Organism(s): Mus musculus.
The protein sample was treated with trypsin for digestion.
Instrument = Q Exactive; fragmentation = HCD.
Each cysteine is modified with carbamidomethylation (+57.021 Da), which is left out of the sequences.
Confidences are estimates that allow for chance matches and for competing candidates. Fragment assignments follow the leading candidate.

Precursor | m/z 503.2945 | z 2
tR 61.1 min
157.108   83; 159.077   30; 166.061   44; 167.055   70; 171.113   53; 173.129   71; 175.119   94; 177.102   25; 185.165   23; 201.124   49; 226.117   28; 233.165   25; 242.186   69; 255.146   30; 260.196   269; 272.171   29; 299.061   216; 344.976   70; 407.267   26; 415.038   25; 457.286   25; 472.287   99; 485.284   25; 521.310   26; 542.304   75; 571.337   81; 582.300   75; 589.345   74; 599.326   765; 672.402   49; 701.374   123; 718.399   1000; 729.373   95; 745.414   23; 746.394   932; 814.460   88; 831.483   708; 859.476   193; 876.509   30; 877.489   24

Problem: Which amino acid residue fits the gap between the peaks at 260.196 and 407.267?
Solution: Observed 147.071, residue mass 147.068, matched to phenylalanine (F).

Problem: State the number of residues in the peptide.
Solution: Length: 9 residues.

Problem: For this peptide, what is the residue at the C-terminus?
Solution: That is lysine (K).

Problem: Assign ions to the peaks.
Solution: {"260.20": "y2 +LK", "407.27": "y3 +F", "521.31": "y5 +GG", "485.28": "b4", "542.30": "b5 +G", "599.33": "b6 +G", "746.39": "b7 +F", "859.48": "b8 +L", "242.19": "y2-H2O", "582.30": "b6-NH3", "729.37": "b7-NH3", "457.29": "a4", "718.40": "a7", "831.48": "a8", "171.11": "internal LG", "173.13": "internal SL-CO", "201.12": "internal SL"}

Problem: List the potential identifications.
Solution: RQSLGGFLK
Reliability: very strong, 99%
Alternative assignments: -

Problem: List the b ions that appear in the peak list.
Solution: b4, b5, b6, b7 and b8.

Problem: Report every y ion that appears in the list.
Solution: y2, y3 and y5.

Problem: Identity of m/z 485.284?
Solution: m/z 485.284 represents b4, namely the first 4 residues (RQSL), charge 1+.

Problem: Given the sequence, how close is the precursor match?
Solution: Error -2.3 ppm vs. calculated m/z 503.2956.